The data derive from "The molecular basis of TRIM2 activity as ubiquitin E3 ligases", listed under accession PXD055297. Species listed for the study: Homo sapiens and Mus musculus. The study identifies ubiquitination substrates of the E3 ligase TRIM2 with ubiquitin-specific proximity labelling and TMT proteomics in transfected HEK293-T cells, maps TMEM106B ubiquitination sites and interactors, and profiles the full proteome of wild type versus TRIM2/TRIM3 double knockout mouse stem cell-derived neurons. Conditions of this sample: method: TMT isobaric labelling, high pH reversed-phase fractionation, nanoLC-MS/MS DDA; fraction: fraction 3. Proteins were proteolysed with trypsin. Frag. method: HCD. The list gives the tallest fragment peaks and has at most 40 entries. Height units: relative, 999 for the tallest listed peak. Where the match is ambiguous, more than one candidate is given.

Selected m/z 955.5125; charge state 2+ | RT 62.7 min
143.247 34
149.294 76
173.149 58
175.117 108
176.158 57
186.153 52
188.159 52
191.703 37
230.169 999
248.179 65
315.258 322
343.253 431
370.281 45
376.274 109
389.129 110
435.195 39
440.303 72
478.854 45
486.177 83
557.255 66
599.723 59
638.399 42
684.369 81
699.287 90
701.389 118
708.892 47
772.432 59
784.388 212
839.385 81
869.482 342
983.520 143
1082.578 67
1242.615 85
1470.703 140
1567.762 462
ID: [TMT6plex]-LPPMC[Carbamidomethyl]VNPAPGGTITR
How sure: almost certain, 99%
Close rivals: n/a
PTMs: a TMT 6/10/11-plex tag on the N-terminus and carbamidomethylation on C5 | Elemental formula: C80[13C]4H141N22[15N]O23S2 | Theoretical neutral mass: 1909.0117 Da | Bond coverage: 9 of 15 | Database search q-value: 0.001
What each peak is: 175.117 -> y1+ | 701.389 -> y7+ | 772.432 -> y8+ | 869.482 -> y9+ | 983.520 -> y10+ | 1082.578 -> y11+ | 1242.615 -> y12+ | 1470.703 -> y14+ | 1567.762 -> y15+ | 784.388 -> y15++ | 343.253 -> b1+ | 440.303 -> b2+ | 684.369 -> y7-NH3+ | 315.258 -> a1+ | 389.129 -> PMC[Carbamidomethyl] internal | 486.177 -> PPMC[Carbamidomethyl] internal | 699.287 -> PPMC[Carbamidomethyl]VN internal | 230.169 -> tag ion